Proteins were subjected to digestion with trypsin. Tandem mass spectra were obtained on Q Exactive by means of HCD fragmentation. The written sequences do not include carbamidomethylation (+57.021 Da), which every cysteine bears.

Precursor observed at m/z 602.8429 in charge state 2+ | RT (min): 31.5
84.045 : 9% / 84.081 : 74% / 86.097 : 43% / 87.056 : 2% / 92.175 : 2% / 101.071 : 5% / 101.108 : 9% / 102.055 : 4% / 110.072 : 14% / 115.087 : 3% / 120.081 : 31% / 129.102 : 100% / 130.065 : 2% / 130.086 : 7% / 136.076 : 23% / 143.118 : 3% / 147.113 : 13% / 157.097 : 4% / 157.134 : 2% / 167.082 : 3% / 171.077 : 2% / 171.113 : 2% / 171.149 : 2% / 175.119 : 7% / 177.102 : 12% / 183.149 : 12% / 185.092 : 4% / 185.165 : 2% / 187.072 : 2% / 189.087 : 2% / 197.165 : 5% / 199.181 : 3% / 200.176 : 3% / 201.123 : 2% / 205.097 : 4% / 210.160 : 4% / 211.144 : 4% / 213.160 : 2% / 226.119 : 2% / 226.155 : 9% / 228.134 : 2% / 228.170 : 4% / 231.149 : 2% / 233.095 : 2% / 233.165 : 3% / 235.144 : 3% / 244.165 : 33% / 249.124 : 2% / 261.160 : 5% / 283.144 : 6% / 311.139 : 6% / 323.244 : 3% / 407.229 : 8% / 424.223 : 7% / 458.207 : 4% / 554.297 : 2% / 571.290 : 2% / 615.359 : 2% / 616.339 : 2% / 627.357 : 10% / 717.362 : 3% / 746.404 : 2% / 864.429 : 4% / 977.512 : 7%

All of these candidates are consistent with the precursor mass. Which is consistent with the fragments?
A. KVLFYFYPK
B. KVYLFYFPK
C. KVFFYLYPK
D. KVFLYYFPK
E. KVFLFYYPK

Candidate A, KVLFYFYPK. Matching the b and y ions to the spectrum gives 8 for A, 5 for B, 5 for C, 6 for D and 6 for E.

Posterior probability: 99%
Fragment annotation: 84.08 = immonium K-NH3, 86.10 = immonium L/I, 101.11 = a1+, 120.08 = immonium F, 129.10 = y1-H2O+, 130.09 = y1-NH3+, 136.08 = immonium Y, 147.11 = y1+, 200.18 = a2+, 210.16 = b2-H2O+, 211.14 = b2-NH3+, 226.16 = y2-H2O+, 228.17 = b2+, 244.17 = y2+, 323.24 = b3-H2O+, 407.23 = y3+, 424.22 = LFY internal, 458.21 = FYF internal, 554.30 = y4+, 571.29 = LFYF internal, 717.36 = y5+, 864.43 = y6+, 977.51 = y7+